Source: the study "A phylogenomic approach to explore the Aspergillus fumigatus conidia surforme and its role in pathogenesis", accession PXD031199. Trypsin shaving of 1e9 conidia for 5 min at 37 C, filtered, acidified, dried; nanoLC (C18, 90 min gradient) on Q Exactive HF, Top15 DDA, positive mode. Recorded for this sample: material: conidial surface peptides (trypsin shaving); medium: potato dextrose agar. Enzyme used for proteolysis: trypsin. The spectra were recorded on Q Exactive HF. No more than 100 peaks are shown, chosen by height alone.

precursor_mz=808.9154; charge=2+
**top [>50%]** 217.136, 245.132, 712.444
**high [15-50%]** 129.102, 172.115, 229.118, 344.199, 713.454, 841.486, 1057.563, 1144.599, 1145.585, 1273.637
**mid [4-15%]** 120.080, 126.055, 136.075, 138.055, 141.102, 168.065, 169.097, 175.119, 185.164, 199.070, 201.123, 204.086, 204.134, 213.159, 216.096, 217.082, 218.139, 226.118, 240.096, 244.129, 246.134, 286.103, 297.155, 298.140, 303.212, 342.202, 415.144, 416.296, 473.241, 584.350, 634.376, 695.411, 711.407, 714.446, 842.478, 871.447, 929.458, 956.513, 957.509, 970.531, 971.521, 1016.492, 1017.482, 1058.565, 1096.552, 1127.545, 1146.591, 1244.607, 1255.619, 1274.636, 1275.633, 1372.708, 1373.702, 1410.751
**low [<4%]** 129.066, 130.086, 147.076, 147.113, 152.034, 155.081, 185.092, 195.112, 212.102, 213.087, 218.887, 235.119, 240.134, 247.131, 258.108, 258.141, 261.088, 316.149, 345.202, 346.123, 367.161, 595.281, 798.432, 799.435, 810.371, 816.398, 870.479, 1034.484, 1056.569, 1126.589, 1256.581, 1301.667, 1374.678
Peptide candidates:
1. MLVESSEEPAQLRK [99%]
Elemental formula: C68H117N19O24S
Matched intensity: 66%
Bonds covered: 10 of 13
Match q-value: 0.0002
Order not fixed by the main ion series: M1-L2, P9-Q11
Ion assignments:
m/z 129.102: y1-H2O
m/z 130.086: y1-NH3
m/z 141.102: int. PA-CO
m/z 147.113: y1
m/z 169.097: int. PA
m/z 185.164: int. LV-CO
m/z 199.070: int. ES-H2O
m/z 201.123: int. VE-CO
m/z 213.159: int. LV
m/z 217.082: int. ES
m/z 217.136: a2
m/z 218.139: a2 iso1
m/z 229.118: int. VE
m/z 245.132: b2
m/z 246.134: b2 iso1
m/z 297.155: int. PAQ
m/z 298.140: int. EPA
m/z 303.212: y2
m/z 316.149: int. VES
m/z 342.202: int. LVE
m/z 344.199: b3
m/z 345.202: b3 iso1
m/z 346.123: int. SEE
m/z 416.296: y3
m/z 473.241: b4
m/z 695.411: y6-NH3
m/z 712.444: y6
m/z 713.454: y6 iso1
m/z 841.486: y7
m/z 970.531: y8
m/z 1057.563: y9
m/z 1058.565: y9 iso1
m/z 1126.589: y10-H2O
m/z 1144.599: y10
m/z 1255.619: y11-H2O
m/z 1273.637: y11
m/z 1274.636: y11 iso1
m/z 1275.633: y11 iso2
m/z 1372.708: y12
m/z 1373.702: y12 iso1